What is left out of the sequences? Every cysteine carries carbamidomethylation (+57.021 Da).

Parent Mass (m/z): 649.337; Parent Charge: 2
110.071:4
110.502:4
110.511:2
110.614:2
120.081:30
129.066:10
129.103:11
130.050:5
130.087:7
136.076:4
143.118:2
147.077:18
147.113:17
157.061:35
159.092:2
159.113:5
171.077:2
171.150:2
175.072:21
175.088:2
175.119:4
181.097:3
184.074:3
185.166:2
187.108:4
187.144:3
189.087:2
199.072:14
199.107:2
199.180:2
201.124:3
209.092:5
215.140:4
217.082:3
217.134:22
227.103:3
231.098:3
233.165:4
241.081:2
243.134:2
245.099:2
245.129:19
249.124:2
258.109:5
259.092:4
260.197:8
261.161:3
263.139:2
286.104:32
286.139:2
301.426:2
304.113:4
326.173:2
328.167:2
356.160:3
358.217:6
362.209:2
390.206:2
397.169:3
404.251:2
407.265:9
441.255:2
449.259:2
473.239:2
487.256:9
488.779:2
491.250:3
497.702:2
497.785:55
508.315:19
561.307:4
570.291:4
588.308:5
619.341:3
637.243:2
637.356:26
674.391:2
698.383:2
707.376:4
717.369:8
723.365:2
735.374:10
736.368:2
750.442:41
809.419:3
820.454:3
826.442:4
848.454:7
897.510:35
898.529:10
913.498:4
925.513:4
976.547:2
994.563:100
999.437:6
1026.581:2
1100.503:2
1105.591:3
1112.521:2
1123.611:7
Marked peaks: 147.113 = y1+ +K, 260.197 = y2+ +L, 407.265 = y3+ +F, 508.315 = y4+ +T, 637.356 = y5+ +E, 750.442 = y6+ +L, 897.510 = y7+ +F, 449.259 = y7++, 994.563 = y8+ +P, 497.785 = y8++, 1123.611 = y9+ +E, 175.072 = b2+ +SS, 304.113 = b3+ +E, 129.103 = y1-H2O+, 130.087 = y1-NH3+, 619.341 = y5-H2O+, 976.547 = y8-H2O+, 488.779 = y8-H2O++, 1105.591 = y9-H2O+, 157.061 = b2-H2O+, 286.104 = b3-H2O+, 147.077 = a2+, 189.087 = int(SE-CO), 199.072 = int(SE-H2O), 199.107 = int(EP-CO), 209.092 = int(EP-H2O), 215.140 = int(LE-CO), 217.082 = int(SE), 217.134 = int(PF-CO), 227.103 = int(EP), 231.098 = int(ET), 233.165 = int(FL-CO), 243.134 = int(LE), 245.129 = int(PF), 249.124 = int(TF), 261.161 = int(FL), 362.209 = int(TFL), 390.206 = int(FLE), 487.256 = int(EPFL), 491.250 = int(FLET), 588.308 = int(PFLET), 735.374 = int(PFLETF), 120.081 = imm(F)
Matches:
1) SSEPFLETFLK (0.99)
PTMs: none; Molecular formula: C61H92N12O19; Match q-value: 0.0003

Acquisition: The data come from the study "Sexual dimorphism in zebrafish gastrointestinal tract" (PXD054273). Biological source: Danio rerio. Proteins were proteolysed with trypsin. Tandem mass spectra were obtained on Q Exactive HF by means of HCD fragmentation.